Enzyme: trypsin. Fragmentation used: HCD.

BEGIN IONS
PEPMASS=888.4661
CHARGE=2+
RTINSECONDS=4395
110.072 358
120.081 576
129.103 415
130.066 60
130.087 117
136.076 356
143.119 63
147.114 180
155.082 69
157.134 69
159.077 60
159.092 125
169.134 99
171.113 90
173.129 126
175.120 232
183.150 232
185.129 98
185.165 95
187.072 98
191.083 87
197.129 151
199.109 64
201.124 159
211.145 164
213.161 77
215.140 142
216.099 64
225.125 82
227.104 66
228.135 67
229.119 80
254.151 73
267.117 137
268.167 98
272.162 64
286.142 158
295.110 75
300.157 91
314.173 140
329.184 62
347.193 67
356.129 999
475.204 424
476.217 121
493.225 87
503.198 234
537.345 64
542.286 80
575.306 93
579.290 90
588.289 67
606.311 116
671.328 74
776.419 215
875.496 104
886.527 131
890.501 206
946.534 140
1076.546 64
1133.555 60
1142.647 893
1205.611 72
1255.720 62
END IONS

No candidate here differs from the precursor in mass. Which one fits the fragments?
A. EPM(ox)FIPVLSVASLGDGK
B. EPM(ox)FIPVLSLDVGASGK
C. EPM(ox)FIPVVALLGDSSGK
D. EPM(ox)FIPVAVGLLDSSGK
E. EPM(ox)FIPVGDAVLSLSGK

D - EPM(ox)FIPVAVGLLDSSGK.

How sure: 0.99
Matched peaks: 356.13: b3-H2O, 1142.65: y12, 120.08: immonium F, 129.10: y1-H2O, 503.20: b4-H2O, 776.42: y8, 147.11: y1, 946.53: y10, 130.09: y1-NH3, 606.31: y6, 875.50: y9, 268.17: internal-PVA, 493.23: y5, 588.29: y6-H2O, 228.14: internal-AVG, 227.10: b2, 537.35: internal-PVAVGL, 199.11: a2, 1255.72: y13